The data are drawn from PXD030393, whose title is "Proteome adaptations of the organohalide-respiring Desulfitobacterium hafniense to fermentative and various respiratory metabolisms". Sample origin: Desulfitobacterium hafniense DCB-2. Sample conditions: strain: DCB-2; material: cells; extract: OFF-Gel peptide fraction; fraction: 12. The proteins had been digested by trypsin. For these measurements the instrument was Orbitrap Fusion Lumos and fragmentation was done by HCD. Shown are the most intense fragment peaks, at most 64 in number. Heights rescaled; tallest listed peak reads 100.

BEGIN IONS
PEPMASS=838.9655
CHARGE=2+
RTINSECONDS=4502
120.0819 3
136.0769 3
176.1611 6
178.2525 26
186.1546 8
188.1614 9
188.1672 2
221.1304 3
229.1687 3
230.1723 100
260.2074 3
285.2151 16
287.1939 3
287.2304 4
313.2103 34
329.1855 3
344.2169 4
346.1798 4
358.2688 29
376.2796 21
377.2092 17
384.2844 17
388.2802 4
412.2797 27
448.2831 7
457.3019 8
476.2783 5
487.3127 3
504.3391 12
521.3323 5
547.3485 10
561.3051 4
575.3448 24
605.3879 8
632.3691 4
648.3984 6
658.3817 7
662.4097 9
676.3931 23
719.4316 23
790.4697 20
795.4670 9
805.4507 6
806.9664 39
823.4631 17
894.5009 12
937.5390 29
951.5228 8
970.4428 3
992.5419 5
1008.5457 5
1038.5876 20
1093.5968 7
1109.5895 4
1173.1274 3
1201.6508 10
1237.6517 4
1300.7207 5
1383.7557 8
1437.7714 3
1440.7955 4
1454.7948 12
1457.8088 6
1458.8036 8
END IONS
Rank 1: (tmt)-M(ox)VYTFAGGTQK(tmt), 99%
Molecular formula: C70[13C]8H123N15[15N]2O21S
Protein match: Probable butyrate:acetyl-CoA coenzyme A-transferase (Dhaf_4529, B8FWN2)
Residues the ladder does not order: none
Annotation:
mz,ion
230.17,tag ion
806.97,prec-CH4SO++
937.54,y7
358.27,y1-H2O
412.28,b2-CH4SO
575.34,b3-CH4SO
719.43,y5
676.39,b4-CH4SO
376.28,y1
790.47,y6
1038.59,y8
823.46,b5-CH4SO
377.21,b1
894.50,b6-CH4SO
504.34,y2
1201.65,y9
662.41,y4
951.52,b7-CH4SO
605.39,y3
448.28,a2
1300.72,y10
476.28,b2
1008.55,b8-CH4SO
1109.59,b9-CH4SO
1237.65,b10-CH4SO
487.31,y2-NH3
120.08,immonium F
136.08,immonium Y